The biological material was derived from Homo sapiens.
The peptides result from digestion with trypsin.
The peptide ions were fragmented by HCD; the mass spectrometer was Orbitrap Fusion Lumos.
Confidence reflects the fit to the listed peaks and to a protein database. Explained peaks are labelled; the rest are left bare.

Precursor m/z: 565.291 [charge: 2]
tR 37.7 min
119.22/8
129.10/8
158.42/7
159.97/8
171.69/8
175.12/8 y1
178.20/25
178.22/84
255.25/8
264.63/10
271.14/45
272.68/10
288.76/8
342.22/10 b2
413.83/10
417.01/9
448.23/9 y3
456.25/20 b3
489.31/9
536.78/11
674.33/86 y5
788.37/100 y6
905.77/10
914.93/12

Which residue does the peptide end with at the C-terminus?
R, that is, arginine.

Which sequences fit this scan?
VK[GG]NPEWSR (confidence 95%)

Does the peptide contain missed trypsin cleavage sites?
No, none.